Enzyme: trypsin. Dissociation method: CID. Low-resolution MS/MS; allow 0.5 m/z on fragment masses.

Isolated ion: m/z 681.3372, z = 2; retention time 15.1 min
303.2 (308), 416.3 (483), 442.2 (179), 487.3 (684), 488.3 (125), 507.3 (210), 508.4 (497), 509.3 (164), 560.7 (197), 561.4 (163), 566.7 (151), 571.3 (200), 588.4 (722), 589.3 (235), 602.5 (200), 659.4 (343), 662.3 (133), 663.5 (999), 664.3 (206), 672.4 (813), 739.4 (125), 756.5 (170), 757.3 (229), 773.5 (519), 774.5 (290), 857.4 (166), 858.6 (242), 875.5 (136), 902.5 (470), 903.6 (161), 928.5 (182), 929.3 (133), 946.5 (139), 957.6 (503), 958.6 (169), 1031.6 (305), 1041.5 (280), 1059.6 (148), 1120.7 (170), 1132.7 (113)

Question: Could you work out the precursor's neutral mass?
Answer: Applying (m/z − 1.00728) × 2 yields 1360.660 Da.

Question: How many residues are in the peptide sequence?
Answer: It has 13 residues.

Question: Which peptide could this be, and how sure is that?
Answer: GTATEENATAIQR (0.99)

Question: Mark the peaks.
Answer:
303.2,y2
416.3,y3
487.3,y4
588.4,y5
659.4,y6
773.5,y7
902.5,y8
1031.6,y9
1132.7,y10
602.5,y11++
589.3,b6
875.5,b9
946.5,b10
1059.6,b11
507.3,y9-H2O++
442.2,b5-H2O
571.3,b6-H2O
757.3,b8-NH3
857.4,b9-H2O
928.5,b10-H2O
1041.5,b11-H2O
672.4,p-H2O++
488.3,y4 isotope
903.6,y8 isotope
929.3,b10-H2O isotope

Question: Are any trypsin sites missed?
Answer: The peptide contains none.

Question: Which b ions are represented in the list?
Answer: b6, b9, b10 and b11.

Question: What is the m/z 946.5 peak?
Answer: Ion: b10. m/z: 946.5. Corresponds to the first 10 residues (GTATEENATA), charge 1+.

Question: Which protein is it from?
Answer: Uncharacterized ABC transporter extracellular-binding protein YurO (yurO, O32156), residues 349 to 361.